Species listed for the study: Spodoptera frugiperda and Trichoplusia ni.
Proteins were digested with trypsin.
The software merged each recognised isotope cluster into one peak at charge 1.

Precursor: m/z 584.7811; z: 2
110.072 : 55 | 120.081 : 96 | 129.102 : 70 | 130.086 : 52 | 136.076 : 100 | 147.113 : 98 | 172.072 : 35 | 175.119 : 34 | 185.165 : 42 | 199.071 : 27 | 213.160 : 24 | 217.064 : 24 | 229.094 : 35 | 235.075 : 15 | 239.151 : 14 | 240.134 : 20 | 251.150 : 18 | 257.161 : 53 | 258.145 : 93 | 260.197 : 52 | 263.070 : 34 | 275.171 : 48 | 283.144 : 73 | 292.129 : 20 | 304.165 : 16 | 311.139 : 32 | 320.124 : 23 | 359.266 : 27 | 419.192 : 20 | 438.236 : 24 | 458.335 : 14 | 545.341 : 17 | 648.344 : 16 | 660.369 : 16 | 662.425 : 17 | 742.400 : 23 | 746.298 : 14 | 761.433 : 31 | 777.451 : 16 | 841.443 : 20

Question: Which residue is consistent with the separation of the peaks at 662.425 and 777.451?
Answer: The match is aspartate (D): gap 115.026, residue mass 115.027.

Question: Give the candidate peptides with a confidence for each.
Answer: M(+15.99)DEDGFVVIK (99%)

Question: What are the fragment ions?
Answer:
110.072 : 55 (n/a) | 120.081 : 96 (Imm-F) | 129.102 : 70 (y1-H2O) | 130.086 : 52 (y1-NH3) | 136.076 : 100 (n/a) | 147.113 : 98 (y1) | 172.072 : 35 (n/a) | 175.119 : 34 (n/a) | 185.165 : 42 (n/a) | 199.071 : 27 (b2-CH4SO) | 213.160 : 24 (n/a) | 217.064 : 24 (n/a) | 229.094 : 35 (n/a) | 235.075 : 15 (a2) | 239.151 : 14 (n/a) | 240.134 : 20 (n/a) | 251.150 : 18 (n/a) | 257.161 : 53 (n/a) | 258.145 : 93 (n/a) | 260.197 : 52 (y2) | 263.070 : 34 (b2) | 275.171 : 48 (n/a) | 283.144 : 73 (n/a) | 292.129 : 20 (n/a) | 304.165 : 16 (int(GFV)) | 311.139 : 32 (n/a) | 320.124 : 23 (int(DGF)) | 359.266 : 27 (y3) | 419.192 : 20 (int(DGFV)) | 438.236 : 24 (n/a) | 458.335 : 14 (y4) | 545.341 : 17 (n/a) | 648.344 : 16 (n/a) | 660.369 : 16 (n/a) | 662.425 : 17 (y6) | 742.400 : 23 (n/a) | 746.298 : 14 (b7-CH4SO) | 761.433 : 31 (n/a) | 777.451 : 16 (y7) | 841.443 : 20 (n/a)